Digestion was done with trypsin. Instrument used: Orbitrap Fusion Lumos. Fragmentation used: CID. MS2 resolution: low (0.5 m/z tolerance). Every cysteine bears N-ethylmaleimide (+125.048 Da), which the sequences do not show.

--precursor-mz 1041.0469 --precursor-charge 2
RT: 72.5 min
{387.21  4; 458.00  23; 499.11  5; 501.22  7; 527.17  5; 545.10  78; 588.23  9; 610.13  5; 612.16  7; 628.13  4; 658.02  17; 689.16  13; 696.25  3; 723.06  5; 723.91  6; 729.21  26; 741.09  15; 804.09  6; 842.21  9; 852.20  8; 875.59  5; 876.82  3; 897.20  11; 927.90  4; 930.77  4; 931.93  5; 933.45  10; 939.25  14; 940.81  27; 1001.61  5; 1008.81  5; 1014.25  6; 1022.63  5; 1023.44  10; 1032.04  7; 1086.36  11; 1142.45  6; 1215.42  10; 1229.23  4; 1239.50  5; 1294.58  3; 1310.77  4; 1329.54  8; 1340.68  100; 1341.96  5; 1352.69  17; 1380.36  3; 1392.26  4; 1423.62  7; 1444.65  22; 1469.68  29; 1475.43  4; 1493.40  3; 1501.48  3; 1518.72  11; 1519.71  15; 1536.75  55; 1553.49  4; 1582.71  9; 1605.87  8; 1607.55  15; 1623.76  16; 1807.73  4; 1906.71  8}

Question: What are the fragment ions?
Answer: 458.00 (y4+), 545.10 (y5+), 658.02 (y6+), 729.21 (y7+), 842.21 (y8+), 1142.45 (y11+), 1340.68 (y13+), 1469.68 (y14+), 1582.71 (y15+), 927.90 (y18++), 499.11 (b5+), 612.16 (b6+), 741.09 (b7+), 939.25 (b9+), 1239.50 (b12+), 1352.69 (b13+), 1423.62 (b14+), 1536.75 (b15+), 1623.76 (b16+), 1906.71 (b19+), 527.17 (y5-H2O+), 723.06 (b7-H2O+), 1518.72 (b15-H2O+), 1519.71 (b15-NH3+), 1605.87 (b16-H2O+), 1032.04 (p-H2O++)

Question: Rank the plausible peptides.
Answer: ILSGQLEPTNGEIAISPGER
Match confidence: confident

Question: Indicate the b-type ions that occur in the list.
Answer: b5, b6, b7, b9, b12, b13, b14, b15, b16 and b19.

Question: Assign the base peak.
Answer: m/z 1340.68 is assigned as y13+, that is, the last 13 residues (PTNGEIAISPGER), charge 1+.